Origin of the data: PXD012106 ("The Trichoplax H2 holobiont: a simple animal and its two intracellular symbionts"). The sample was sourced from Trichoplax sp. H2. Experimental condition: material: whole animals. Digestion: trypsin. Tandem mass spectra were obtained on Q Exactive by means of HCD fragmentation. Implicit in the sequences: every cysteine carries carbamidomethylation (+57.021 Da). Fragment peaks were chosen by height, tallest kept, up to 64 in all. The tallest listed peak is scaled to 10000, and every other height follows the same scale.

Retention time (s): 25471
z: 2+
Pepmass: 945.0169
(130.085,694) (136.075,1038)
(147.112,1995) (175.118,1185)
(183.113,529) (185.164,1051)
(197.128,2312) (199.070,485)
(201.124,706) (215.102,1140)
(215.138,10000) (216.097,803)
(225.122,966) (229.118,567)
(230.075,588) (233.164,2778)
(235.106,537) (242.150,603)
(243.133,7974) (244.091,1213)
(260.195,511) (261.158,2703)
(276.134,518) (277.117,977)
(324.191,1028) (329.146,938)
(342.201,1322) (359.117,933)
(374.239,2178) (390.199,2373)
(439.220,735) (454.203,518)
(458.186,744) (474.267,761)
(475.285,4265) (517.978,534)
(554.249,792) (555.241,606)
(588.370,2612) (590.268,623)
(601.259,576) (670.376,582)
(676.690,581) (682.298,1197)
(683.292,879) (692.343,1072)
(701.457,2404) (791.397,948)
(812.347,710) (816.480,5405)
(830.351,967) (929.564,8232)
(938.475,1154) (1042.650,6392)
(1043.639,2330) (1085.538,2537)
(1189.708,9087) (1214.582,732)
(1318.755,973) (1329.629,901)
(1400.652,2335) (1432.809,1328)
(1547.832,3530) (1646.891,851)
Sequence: EIVDNEFILDLLTNLK
How sure: confident
Molecular formula: C86H141N19O28 | Intensity explained: 72% | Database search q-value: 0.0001 | Precursor neutral mass: 1888.019 Da | Residues the ladder does not order: E1-I2
Fragment annotation: 130.085 y1-NH3; 147.112 y1; 201.124 int(LD-CO); 215.102 int(VD); 215.138 a2; 216.097 int(TN); 225.122 b2-H2O; 229.118 int(LD); 230.075 int(DN); 243.133 b2; 244.091 int(NE); 260.195 y2; 277.117 int(EF); 324.191 b3-H2O; 329.146 int(VDN); 342.201 b3; 359.117 int(DNE); 374.239 y3; 439.220 b4-H2O; 458.186 int(VDNE); 475.285 y4; 554.249 b5-NH3; 588.370 y5; 682.298 b6-H2O; 683.292 b6-NH3; 701.457 y6; 816.480 y7; 830.351 b7-NH3; 929.564 y8; 1042.650 y9; 1189.708 y10; 1318.755 y11; 1432.809 y12; 1547.832 y13; 1646.891 y14
Probably mixed in: IFEVADEFFVSMGLER (2+), giving 175.118 y1; 261.158 b2; 390.199 b3; 474.267 y4; 938.475 y8; 1085.538 y9; 1214.582 y10; 1400.652 y12